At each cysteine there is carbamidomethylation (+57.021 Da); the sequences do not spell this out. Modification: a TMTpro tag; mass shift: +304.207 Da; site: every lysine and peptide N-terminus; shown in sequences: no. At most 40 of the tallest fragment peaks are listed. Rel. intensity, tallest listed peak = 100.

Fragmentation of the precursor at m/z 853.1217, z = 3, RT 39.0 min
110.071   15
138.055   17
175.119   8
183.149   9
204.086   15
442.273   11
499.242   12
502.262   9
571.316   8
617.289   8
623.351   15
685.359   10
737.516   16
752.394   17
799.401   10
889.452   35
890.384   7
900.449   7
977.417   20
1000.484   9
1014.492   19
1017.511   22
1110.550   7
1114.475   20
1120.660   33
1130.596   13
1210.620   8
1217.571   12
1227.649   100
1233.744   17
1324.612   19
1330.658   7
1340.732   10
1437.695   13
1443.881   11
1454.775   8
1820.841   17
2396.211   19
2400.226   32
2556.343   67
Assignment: KPGGGDLPLHSASDDETPR
Certainty: very high
Close rivals: none close
Precursor error: +0.1 ppm
Labelled peaks: 110.071 is H immonium, 175.119 is y1, 502.262 is y4, 617.289 is y5, 737.516 is b1, 890.384 is y8, 977.417 is y9, 1114.475 is y10, 1120.660 is b6, 1233.744 is b7, 1324.612 is y12, 1437.695 is y13, 1443.881 is b9, 1820.841 is y18

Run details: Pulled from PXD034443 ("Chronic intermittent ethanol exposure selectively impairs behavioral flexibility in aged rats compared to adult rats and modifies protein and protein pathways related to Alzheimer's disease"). Sample species: Rattus norvegicus. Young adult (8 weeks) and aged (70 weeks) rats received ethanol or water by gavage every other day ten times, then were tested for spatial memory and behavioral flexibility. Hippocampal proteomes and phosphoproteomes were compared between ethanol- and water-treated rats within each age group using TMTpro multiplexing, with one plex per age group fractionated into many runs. Conditions of this sample: material: hippocampus; time: young adult (8 weeks old at start); tmt mix: ethanol gavage and water gavage rats; fraction: 23. Cleavage enzyme: trypsin. The measurements were made on Q Exactive HF.